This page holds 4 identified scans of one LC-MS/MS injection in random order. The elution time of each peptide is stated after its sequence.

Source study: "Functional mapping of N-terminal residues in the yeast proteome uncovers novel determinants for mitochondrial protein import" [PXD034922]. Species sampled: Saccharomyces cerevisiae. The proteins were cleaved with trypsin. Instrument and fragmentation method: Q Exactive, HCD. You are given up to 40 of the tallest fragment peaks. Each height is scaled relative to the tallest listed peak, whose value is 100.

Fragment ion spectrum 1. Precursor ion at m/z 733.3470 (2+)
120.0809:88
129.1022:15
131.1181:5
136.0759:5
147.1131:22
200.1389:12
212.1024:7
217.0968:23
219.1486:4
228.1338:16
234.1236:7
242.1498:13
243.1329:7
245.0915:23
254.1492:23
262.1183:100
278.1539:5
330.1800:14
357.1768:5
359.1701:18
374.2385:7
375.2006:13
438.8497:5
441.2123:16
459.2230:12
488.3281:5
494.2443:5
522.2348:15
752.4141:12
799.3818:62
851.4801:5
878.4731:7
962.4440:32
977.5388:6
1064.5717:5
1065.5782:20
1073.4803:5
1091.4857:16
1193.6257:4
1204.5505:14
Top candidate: FNLEYPNFYMK
Probability correct: 99%
Other contenders: none
Matched peaks: 147.1131: y1 | 278.1539: y2 | 441.2123: y3 | 799.3818: y6 | 962.4440: y7 | 1091.4857: y8 | 1204.5505: y9 | 262.1183: b2 | 375.2006: b3 | 129.1022: y1-H2O | 1073.4803: y8-H2O | 245.0915: b2-NH3 | 234.1236: a2 | 200.1389: internal NL-CO | 212.1024: internal PN | 228.1338: internal NL | 243.1329: internal LE | 357.1768: internal NLE | 359.1701: internal PNF | 522.2348: internal YPNF | 120.0809: immonium F | 136.0759: immonium Y
Eluted at 59.2 min

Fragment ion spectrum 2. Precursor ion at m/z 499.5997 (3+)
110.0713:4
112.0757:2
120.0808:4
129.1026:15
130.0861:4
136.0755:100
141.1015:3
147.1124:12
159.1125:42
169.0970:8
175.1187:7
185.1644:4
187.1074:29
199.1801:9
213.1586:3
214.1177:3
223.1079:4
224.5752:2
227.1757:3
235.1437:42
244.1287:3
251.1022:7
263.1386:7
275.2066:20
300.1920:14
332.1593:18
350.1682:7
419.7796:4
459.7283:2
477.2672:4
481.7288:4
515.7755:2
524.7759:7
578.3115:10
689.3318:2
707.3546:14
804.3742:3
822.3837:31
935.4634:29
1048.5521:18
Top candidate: VYSVLLDETSDKK
Probability correct: 99%
Other contenders: none
Matched peaks: 147.1124: y1 | 275.2066: y2 | 477.2672: y4 | 578.3115: y5 | 707.3546: y6 | 822.3837: y7 | 935.4634: y8 | 1048.5521: y9 | 524.7759: y9++ | 263.1386: b2 | 350.1682: b3 | 129.1026: y1-H2O | 130.0861: y1-NH3 | 187.1074: y3-NH3++ | 804.3742: y7-H2O | 459.7283: y8-NH3++ | 515.7755: y9-H2O++ | 332.1593: b3-H2O | 235.1437: a2 | 185.1644: internal VL-CO | 199.1801: internal LL-CO | 213.1586: internal VL | 223.1079: internal YS-CO | 227.1757: internal LL | 244.1287: internal DK | 251.1022: internal YS | 300.1920: internal SVL | 136.0755: immonium Y
Eluted at 31.2 min

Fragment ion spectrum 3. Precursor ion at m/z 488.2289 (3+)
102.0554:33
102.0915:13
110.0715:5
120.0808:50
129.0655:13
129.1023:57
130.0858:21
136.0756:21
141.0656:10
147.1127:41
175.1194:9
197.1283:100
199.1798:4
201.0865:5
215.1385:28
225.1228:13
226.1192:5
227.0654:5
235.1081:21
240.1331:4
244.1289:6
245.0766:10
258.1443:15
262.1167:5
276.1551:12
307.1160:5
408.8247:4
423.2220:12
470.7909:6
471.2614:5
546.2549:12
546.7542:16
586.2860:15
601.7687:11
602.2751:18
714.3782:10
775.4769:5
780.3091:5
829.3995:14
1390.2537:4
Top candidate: ELEDFDKYFEK
Probability correct: 99%
Other contenders: none
Matched peaks: 147.1127: y1 | 276.1551: y2 | 423.2220: y3 | 586.2860: y4 | 714.3782: y5 | 829.3995: y6 | 546.2549: y8++ | 129.1023: y1-H2O | 130.0858: y1-NH3 | 258.1443: y2-H2O | 601.7687: y9-H2O++ | 225.1228: b2-H2O | 102.0554: a1 | 215.1385: a2 | 227.0654: internal ED-H2O | 244.1289: internal DK | 245.0766: internal ED | 120.0808: immonium F | 136.0756: immonium Y | 546.7542: y8++ iso1
Eluted at 49.1 min

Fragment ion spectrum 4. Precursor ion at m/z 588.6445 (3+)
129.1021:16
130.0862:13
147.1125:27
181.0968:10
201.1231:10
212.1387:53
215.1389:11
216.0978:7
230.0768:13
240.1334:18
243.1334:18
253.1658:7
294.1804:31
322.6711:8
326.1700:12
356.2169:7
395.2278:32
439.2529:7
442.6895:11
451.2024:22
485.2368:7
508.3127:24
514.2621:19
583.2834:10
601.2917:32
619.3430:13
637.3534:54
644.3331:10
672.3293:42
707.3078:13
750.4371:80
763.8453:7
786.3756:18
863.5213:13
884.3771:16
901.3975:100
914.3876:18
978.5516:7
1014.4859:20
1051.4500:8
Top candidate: IREDSANDLLELTFK
Probability correct: 99%
Other contenders: none
Matched peaks: 147.1125: y1 | 294.1804: y2 | 395.2278: y3 | 508.3127: y4 | 637.3534: y5 | 750.4371: y6 | 863.5213: y7 | 978.5516: y8 | 514.2621: b4 | 601.2917: b5 | 672.3293: b6 | 786.3756: b7 | 901.3975: b8 | 451.2024: b8++ | 1014.4859: b9 | 129.1021: y1-H2O | 130.0862: y1-NH3 | 619.3430: y5-H2O | 253.1658: b2-NH3 | 583.2834: b5-H2O | 884.3771: b8-NH3 | 442.6895: b8-NH3++ | 644.3331: a6 | 215.1389: internal LT | 230.0768: internal ND | 243.1334: internal LE | 356.2169: internal LLE
Eluted at 53.7 min